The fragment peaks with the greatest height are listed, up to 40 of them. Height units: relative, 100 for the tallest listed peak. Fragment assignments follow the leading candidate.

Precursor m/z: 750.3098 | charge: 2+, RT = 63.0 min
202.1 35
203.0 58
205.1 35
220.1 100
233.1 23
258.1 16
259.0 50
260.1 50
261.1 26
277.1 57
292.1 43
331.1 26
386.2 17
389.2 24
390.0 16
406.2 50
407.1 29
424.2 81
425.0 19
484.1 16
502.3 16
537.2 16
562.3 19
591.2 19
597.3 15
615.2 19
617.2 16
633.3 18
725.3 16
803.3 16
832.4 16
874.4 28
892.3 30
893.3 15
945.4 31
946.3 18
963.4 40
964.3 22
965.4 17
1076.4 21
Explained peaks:
220.1	y2
277.1	y3
424.2	y4
537.2	y5
203.0	b2
331.1	b4
591.2	b6
892.3	b9
963.4	b10
1076.4	b11
202.1	y2-H2O
406.2	y4-H2O
874.4	b9-H2O
945.4	b10-H2O
425.0	y4 isotope
893.3	b9 isotope
946.3	b10-H2O isotope
964.3	b10 isotope
Leading candidate: AMGAMEEGDAIFGSN 0.99
PTMs: none; Elemental formula: C61H94N16O24S2; Backbone bonds with an ion: 8 of 14; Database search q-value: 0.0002; Precursor neutral mass: 1498.605 Da; Residues whose order the peaks leave open: A1-M2, G3-A4, M5-E6, E7-D9, S14-N15

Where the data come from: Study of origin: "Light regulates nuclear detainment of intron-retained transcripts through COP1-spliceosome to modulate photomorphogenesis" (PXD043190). The sample material stems from Arabidopsis thaliana. Sample conditions: genotype: DCS6 overexpression (YFP tag); treatment: immunoprecipitation bait DCS6 (YFP tag). Protein cleavage by trypsin. Recorded with HCD fragmentation (instrument: Orbitrap Fusion). Fragment m/z values are accurate only to about 0.5.